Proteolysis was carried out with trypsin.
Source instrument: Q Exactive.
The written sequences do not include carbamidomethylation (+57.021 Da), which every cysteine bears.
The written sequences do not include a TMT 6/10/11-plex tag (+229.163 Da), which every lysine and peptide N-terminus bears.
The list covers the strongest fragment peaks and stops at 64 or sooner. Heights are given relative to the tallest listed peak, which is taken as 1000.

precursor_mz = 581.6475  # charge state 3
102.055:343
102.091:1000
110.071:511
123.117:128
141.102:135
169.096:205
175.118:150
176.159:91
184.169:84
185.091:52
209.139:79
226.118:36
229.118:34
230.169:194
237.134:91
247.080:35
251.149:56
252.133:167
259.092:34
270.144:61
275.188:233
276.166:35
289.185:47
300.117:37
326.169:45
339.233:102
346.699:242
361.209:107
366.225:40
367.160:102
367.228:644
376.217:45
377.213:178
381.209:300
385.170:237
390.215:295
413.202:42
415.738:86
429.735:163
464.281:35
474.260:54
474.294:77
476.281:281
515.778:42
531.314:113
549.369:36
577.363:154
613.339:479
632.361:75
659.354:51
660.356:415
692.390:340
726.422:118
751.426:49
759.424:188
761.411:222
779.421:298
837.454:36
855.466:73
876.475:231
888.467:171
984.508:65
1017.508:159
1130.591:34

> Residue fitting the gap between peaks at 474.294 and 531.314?
Gap: 57.020 | Match: glycine (G) | Residue mass: 57.021

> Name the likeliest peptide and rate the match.
MLGEVEQ(+0.98)LHVTTR
Confidence: 99%
Lower-ranked matches: -

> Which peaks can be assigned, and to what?
110.071 = Imm-H, 613.339 = y5, 660.356 = b4, 102.055 = Imm-E, 476.281 = y4, 230.169 = intact tag, 759.424 = b5, 377.213 = y3, 888.467 = b6, 1017.508 = b7, 175.118 = y1, 726.422 = y6, 531.314 = b3, 361.209 = b1, 474.294 = b2, 632.361 = a4, 855.466 = y7, 984.508 = y8, 837.454 = y7-18, 276.166 = y2, 1130.591 = b8

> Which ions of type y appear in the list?
y1, y2, y3, y4, y5, y6, y7 and y8.